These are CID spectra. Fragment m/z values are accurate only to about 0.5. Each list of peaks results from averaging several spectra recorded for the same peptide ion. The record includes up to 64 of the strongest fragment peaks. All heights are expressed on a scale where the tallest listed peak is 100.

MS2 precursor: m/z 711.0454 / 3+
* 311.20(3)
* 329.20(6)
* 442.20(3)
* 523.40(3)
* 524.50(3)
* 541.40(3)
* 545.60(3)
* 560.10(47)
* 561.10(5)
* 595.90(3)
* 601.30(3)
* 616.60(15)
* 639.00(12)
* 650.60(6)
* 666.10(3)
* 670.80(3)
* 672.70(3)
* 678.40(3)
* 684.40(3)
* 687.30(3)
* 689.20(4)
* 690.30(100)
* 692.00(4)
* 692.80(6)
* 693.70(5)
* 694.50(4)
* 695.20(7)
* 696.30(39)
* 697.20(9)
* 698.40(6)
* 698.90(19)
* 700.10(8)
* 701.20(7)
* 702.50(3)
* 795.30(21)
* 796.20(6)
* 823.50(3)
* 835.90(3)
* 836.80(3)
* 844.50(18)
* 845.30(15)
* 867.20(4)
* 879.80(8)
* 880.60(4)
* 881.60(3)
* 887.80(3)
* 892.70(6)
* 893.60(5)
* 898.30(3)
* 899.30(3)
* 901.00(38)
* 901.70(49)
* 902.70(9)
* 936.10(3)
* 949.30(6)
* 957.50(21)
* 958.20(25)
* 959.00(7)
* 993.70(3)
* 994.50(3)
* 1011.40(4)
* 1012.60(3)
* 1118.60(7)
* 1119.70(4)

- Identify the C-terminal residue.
  K, lysine.

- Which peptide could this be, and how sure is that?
  1. TLNISHDLHSLLPEVSPMK (98%)

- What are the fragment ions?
  y6 690.30
y16^2+ 901.70
b10^2+ 560.10
b11^2+ 616.60
b10 1118.60
b3 329.20
b10 isotope 1119.70
b3-18 311.20
b4 442.20

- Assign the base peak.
  m/z 690.30: y6, the last 6 residues (EVSPMK), charge 1+.

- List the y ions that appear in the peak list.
  y6 and y16.

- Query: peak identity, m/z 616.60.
  Ion b11^2+ is the peak at m/z 616.60: the first 11 residues (TLNISHDLHSL), charge 2+.